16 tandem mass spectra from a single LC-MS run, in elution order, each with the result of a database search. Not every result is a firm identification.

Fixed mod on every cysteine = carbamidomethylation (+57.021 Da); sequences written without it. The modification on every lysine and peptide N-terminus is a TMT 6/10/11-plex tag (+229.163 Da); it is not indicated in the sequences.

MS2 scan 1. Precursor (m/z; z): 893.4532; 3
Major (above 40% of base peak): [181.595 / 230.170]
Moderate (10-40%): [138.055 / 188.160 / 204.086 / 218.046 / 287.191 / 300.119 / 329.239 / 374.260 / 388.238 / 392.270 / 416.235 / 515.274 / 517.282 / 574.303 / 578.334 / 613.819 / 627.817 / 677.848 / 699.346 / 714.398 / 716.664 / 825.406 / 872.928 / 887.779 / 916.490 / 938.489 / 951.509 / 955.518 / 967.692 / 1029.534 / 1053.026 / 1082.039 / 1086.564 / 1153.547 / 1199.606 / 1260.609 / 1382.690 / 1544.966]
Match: GETGPAGRP[Oxidation]GEAGPP[Oxidation]GP[Oxidation]P[Oxidation]GP[Oxidation]AGEK - 40% or another sequence or form - 60%
Fragment ions:
y(7) 916.490
y(8) +P[Oxidation] 1029.534
y(8)^2+ 515.274
y(9) +G 1086.564
y(10) +P[Oxidation] 1199.606
y(20)^2+ 1053.026
b(1) +G 287.191
b(2) +E 416.235
b(3) +T 517.282
b(4) +G 574.303
b(8) 955.518
b(11)^2+ +P[Oxidation]GE 627.817
b(13) +AG 1382.690
b(16)^2+ +PP[Oxidation]G 825.406
b(8)-NH3 938.489
b(17)-H2O^2+ 872.928
a(2) 388.238
parent-NH3^3+ 887.779
int. P[Oxidation]GE 300.119
whole tag 230.170

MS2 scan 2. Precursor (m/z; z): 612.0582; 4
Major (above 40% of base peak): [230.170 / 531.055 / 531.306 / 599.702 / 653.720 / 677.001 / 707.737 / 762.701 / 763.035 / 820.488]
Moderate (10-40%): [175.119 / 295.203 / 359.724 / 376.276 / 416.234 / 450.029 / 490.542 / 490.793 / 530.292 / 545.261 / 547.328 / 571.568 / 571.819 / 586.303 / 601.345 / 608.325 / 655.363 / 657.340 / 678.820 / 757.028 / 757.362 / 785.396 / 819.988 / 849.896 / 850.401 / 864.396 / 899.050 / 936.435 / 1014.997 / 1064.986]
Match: not identified

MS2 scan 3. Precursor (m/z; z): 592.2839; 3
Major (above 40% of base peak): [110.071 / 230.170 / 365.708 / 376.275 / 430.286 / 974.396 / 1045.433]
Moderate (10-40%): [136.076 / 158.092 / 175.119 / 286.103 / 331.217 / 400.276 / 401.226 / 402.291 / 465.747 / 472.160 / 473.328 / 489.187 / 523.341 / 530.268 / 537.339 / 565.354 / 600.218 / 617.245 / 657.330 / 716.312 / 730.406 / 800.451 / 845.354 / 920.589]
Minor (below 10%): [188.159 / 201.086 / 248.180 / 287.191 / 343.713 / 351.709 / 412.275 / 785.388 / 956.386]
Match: TVYHAEEVQCD[Dehydrated]GR - 90%
Fragment ions:
y(1) +R 175.119
y(4) +CD[Dehydrated]G 489.187
y(5) +Q 617.245
y(6) +V 716.312
y(7) +E 845.354
y(8) +E 974.396
y(9) +A 1045.433
b(1) +T 331.217
b(2) +V 430.286
b(4) +YH 730.406
b(4)^2+ 365.708
b(5)^2+ +A 401.226
b(6)^2+ +E 465.747
b(7)^2+ +E 530.268
y(1)-NH3 158.092
y(4)-NH3 472.160
y(5)-NH3 600.218
y(8)-H2O 956.386
b(2)-H2O 412.275
a(2) 402.291
a(3) 565.354
int. AE 201.086
imm(H) 110.071
imm(Y) 136.076
whole tag 230.170

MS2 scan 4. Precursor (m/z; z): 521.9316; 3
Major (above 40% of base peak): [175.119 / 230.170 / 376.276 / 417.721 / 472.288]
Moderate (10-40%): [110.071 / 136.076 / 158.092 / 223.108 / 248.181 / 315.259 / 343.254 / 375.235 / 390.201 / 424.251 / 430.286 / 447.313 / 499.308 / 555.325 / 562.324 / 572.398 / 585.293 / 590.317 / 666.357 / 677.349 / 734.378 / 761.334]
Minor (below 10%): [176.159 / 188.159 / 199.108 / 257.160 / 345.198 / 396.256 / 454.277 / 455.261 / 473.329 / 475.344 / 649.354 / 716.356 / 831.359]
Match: no peptide assigned

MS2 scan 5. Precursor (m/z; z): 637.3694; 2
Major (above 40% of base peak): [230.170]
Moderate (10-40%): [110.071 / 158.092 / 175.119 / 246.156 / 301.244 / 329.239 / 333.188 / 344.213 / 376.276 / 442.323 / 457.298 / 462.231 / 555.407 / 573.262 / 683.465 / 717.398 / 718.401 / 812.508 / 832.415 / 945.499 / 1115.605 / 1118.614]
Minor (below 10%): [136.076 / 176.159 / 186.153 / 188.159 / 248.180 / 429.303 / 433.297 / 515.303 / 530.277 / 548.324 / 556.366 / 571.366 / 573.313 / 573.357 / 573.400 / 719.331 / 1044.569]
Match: VLLQEESAR - 75% or another sequence or form - 25%
Fragment ions:
y(1) +R 175.119
y(2) +A 246.156
y(3) +S 333.188
y(4) +E 462.231
y(6) +QE 719.331
y(7) +L 832.415
y(8) +L 945.499
b(1) +V 329.239
b(2) +L 442.323
b(3) +L 555.407
b(4) +Q 683.465
b(5) +E 812.508
y(1)-NH3 158.092
y(5)-H2O 573.262
a(1) 301.244
whole tag 230.170

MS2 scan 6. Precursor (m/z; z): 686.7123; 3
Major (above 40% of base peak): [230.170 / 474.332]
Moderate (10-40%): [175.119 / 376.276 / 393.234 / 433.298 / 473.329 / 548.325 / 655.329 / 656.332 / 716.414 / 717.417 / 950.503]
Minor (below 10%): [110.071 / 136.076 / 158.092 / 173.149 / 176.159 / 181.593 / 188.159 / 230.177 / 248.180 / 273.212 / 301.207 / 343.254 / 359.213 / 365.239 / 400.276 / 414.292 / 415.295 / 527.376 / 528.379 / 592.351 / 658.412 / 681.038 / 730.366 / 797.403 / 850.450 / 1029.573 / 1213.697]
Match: YKPESAELTAEAIR plus a sodium ion in place of a proton (+21.982 Da), site not determined - 40% or AARATSPRVSSELEQAR - 10% or another sequence or form - 50%
Fragment ions for the first candidate:
y(1) +R 175.119
b(1) +Y 393.234
b(11)^2+ 850.450
y(1)-NH3 158.092
a(1) 365.239
parent-NH3^3+ 681.038
imm(Y) 136.076
whole tag 230.170

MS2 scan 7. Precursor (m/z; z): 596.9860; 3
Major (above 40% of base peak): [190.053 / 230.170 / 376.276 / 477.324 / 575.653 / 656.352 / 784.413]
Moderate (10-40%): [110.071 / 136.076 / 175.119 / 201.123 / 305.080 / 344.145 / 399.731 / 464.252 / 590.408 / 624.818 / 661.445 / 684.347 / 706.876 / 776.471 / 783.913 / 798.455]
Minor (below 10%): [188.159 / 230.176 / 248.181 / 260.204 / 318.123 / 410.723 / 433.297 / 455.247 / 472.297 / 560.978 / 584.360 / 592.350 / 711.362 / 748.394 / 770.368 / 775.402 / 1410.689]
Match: M[Oxidation]TGLVDEAIDTK plus a sodium ion in place of a proton (+21.982 Da), site not determined - 90%
Fragment ions:
y(1) +K 376.276
y(2) +T 477.324
y(3) +D 592.350
y(5) +AI 776.471
y(6)^2+ +E[Cation:Na] 464.252
y(10)^2+ 656.352
y(11)^2+ +T 706.876
y(6)-H2O^2+ 455.247
b(4)-CH4SO 584.360
b(6)-CH4SO 798.455
parent-CH4SO^3+ 575.653
whole tag 230.170

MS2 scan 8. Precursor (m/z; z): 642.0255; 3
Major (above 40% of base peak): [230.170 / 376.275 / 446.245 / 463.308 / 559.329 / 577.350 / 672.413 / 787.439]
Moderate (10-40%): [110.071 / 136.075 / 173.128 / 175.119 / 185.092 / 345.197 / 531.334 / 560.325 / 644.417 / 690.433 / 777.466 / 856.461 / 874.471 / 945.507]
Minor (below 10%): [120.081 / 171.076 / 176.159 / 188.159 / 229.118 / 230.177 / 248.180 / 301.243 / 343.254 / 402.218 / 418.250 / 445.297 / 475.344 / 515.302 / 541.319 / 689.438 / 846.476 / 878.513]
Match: DTLLN[Deamidated]SATTSLNSK - 99%
Fragment ions:
y(1) +K 376.275
y(2) +S 463.308
y(3) +N 577.350
y(4) +L 690.433
y(5) +S 777.466
y(6) +T 878.513
b(1) +D 345.197
b(2) +T 446.245
b(3) +L 559.329
b(4) +L 672.413
b(5) +N[Deamidated] 787.439
b(6) +S 874.471
b(7) +A 945.507
y(2)-H2O 445.297
y(3)-NH3 560.325
b(3)-H2O 541.319
b(6)-H2O 856.461
a(2) 418.250
a(3) 531.334
a(4) 644.417
a(6) 846.476
int. LN[Deamidated] 229.118
whole tag 230.170

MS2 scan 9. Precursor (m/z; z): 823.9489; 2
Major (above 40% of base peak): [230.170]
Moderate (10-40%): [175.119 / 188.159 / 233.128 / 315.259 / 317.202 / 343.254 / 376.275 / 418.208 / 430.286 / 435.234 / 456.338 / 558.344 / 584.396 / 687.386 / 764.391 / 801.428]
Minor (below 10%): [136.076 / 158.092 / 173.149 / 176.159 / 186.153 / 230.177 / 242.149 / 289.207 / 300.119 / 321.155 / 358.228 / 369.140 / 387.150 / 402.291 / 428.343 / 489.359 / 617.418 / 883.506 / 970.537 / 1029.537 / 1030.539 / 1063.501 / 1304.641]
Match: LIQPSDSIEPYR - 99%
Fragment ions:
y(1) +R 175.119
y(3) +PY 435.234
y(6) +SIE 764.391
y(9) +PSD 1063.501
y(11) +IQ 1304.641
b(1) +L 343.254
b(2) +I 456.338
b(3) +Q 584.396
b(6) +PSD 883.506
b(7) +S 970.537
y(1)-NH3 158.092
y(2)-NH3 321.155
y(3)-NH3 418.208
a(1) 315.259
a(2) 428.343
int. IQ 242.149
int. PSD 300.119
int. PSDS 387.150
imm(Y) 136.076
whole tag 230.170

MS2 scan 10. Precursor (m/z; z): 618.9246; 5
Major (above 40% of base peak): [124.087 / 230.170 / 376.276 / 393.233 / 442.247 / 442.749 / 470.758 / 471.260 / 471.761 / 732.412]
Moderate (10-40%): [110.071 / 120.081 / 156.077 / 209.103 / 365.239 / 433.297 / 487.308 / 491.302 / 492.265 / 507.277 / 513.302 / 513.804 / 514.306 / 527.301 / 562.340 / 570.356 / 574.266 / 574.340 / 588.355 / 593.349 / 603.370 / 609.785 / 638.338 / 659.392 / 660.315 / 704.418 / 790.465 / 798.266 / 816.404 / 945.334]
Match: unidentified

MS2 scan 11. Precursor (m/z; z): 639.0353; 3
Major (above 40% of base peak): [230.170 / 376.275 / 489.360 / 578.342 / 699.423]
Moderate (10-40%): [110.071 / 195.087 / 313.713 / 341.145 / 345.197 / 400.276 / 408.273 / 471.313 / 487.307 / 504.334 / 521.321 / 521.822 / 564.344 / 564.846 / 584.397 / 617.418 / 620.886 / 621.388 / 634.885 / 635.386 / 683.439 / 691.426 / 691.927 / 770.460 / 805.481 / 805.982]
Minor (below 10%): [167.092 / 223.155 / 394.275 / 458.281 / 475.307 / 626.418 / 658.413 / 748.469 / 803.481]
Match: VAAIDALNN[Deamidated]GELQK - 80% or VAAIDALN[Deamidated]NGELQK - 20%
Fragment ions for the first candidate:
y(1) +K 376.275
y(2) +Q 504.334
y(3) +L 617.418
y(5) +GE 803.481
b(2) +VA 400.276
b(3) +A 471.313
b(4) +I 584.397
b(5) +D 699.423
b(6) +A 770.460
y(2)-NH3 487.307
whole tag 230.170

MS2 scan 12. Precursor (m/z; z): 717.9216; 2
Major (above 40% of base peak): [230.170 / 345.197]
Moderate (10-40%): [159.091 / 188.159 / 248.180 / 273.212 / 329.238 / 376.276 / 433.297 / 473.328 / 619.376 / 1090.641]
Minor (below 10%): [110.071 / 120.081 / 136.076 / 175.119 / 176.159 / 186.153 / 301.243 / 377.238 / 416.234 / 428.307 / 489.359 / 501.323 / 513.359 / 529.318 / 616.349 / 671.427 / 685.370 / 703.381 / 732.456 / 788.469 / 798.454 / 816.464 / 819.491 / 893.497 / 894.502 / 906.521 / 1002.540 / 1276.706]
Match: N[Deamidated]ALSSLWGK - 99%
Fragment ions:
y(1) +K 376.276
y(2) +G 433.297
y(3) +W 619.376
y(4) +L 732.456
y(5) +S 819.491
y(6) +S 906.521
y(8) +AL 1090.641
b(1) +N[Deamidated] 345.197
b(2) +A 416.234
b(3) +L 529.318
b(4) +S 616.349
b(5) +S 703.381
b(6) +L 816.464
b(7) +W 1002.540
b(5)-H2O 685.370
b(6)-H2O 798.454
a(3) 501.323
a(6) 788.469
imm(W) 159.091
whole tag 230.170

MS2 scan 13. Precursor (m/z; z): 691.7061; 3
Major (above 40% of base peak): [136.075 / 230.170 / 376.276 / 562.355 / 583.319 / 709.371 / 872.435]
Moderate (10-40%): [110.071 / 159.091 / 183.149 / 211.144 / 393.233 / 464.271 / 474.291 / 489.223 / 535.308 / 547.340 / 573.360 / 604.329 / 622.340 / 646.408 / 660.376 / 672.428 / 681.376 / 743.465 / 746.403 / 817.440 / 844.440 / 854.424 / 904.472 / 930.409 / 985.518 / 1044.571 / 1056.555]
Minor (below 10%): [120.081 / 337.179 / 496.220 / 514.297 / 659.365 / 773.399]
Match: YAASSYLALSASD[Dehydrated]WK - 70% or YAASSYLALSAS[Dehydrated]DWK - 20%
Fragment ions for the first candidate:
y(1) +K 376.276
y(2) +W 562.355
y(3) +D[Dehydrated] 659.365
y(4) +S 746.403
y(5) +A 817.440
y(6) +S 904.472
b(1) +Y 393.233
b(2) +A 464.271
b(3) +A 535.308
b(4) +S 622.340
b(5) +S 709.371
b(6) +Y 872.435
b(7) +L 985.518
b(8) +A 1056.555
b(4)-H2O 604.329
b(6)-H2O 854.424
a(5) 681.376
a(6) 844.440
imm(Y) 136.075
imm(W) 159.091
whole tag 230.170

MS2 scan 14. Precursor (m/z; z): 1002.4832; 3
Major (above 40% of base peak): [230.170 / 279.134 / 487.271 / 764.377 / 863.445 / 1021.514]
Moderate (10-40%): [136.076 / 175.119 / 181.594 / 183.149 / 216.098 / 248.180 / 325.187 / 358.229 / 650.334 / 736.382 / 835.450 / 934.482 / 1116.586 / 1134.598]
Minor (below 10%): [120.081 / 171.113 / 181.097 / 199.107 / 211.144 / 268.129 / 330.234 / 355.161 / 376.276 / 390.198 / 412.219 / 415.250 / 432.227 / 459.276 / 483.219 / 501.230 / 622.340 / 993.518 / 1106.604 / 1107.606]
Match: QEYNVASLPINSM[Oxidation]PTSSQYGSQVPY - 55% or QEYNVASLP[Oxidation]INSMPTSSQYGSQVPY - 20% or QEYNVASLPINSMP[Oxidation]TSSQYGSQVPY - 15%
Fragment ions for the first candidate:
y(2) +PY 279.134
b(1) +Q 358.229
b(2) +E 487.271
b(3) +Y 650.334
b(4) +N 764.377
b(5) +V 863.445
b(6) +A 934.482
b(7) +S 1021.514
b(8) +L 1134.598
b(8)-H2O 1116.586
a(1) 330.234
a(2) 459.276
a(3) 622.340
a(4) 736.382
a(5) 835.450
a(7) 993.518
a(8) 1106.604
int. VA 171.113
int. PT-H2O 181.097
int. LP-CO 183.149
int. PT 199.107
int. LP 211.144
int. SQ 216.098
int. PIN 325.187
int. PINS 412.219
int. PTSSQ 501.230
imm(Y) 136.076
whole tag 230.170
a(8) isotope 1107.606

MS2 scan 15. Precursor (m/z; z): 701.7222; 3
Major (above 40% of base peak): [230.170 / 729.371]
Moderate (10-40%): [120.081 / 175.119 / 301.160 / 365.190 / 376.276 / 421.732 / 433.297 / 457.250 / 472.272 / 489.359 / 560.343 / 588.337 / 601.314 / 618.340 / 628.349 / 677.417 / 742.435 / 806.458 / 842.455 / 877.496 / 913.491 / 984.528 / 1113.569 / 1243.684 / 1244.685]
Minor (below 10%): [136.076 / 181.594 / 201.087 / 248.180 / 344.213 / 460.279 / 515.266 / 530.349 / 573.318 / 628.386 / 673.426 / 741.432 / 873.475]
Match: NQEQLAAELAEFT[Dehydrated]AK - 85% or another sequence or form - 15%
Fragment ions:
y(1) +K 376.276
y(3) +T[Dehydrated]A 530.349
y(4) +F 677.417
y(5) +E 806.458
y(6) +A 877.496
b(1) +N 344.213
b(2) +Q 472.272
b(3) +E 601.314
b(4) +Q 729.371
b(5) +L 842.455
b(6) +A 913.491
b(7) +A 984.528
b(8) +E 1113.569
y(10)-H2O 1243.684
a(3) 573.318
int. AE 201.087
imm(F) 120.081
whole tag 230.170
y(10)-H2O isotope 1244.685

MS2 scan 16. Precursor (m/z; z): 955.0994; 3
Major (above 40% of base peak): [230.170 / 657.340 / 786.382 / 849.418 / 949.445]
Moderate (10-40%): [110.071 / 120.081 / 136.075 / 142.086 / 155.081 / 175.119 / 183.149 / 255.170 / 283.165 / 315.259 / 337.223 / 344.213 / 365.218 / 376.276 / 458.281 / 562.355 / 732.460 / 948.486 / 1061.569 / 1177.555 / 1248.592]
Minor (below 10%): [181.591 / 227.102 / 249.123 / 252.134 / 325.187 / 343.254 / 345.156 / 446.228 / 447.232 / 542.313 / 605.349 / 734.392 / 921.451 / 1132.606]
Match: NPTDEYLDAMMNEAP[Oxidation]GPINFTMF - 50% or NPTDEYLDAM[Oxidation]MNEAPGPINFTMF - 15% or NPTDEYLDAMM[Oxidation]NEAPGPINFTMF - 10% or NPTDEYLDAMMNEAPGPINFTM[Oxidation]F - 10% or another sequence or form - 15%
Fragment ions for the first candidate:
b(1) +N 344.213
b(3) +PT 542.313
b(4) +D 657.340
b(5) +E 786.382
b(6) +Y 949.445
b(8) +LD 1177.555
b(9) +A 1248.592
a(6) 921.451
int. PIN 325.187
imm(F) 120.081
imm(Y) 136.075
whole tag 230.170

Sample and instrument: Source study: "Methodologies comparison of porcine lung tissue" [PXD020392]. Organism of origin: Sus scrofa domesticus. Sample conditions: material: lung tissue; tmt mix: control and hydrogen sulfide inhalation lung samples; fraction: fraction 4. For digestion, trypsin was used. Fragment spectra were generated by HCD and measured on Orbitrap Fusion Lumos.